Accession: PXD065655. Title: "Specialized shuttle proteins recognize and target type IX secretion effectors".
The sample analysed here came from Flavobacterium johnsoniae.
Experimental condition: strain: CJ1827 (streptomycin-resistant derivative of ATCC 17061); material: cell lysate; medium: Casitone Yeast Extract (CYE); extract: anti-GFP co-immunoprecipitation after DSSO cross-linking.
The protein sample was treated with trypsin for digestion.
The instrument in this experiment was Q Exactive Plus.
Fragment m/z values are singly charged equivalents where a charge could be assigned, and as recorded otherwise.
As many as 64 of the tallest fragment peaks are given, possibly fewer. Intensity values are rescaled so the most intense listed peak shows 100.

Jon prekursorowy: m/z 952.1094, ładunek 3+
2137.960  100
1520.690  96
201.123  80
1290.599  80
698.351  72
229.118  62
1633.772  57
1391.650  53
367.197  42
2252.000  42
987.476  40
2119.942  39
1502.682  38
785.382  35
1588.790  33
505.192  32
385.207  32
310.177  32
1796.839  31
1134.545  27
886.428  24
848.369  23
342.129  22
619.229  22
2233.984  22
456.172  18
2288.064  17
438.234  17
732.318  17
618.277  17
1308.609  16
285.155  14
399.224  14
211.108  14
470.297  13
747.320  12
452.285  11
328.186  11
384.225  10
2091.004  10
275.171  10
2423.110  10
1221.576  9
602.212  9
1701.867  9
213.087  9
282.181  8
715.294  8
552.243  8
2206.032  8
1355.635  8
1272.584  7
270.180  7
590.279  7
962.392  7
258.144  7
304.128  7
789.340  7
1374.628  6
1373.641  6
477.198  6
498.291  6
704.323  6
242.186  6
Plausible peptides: unknown
Observed mass: 2853.306 Da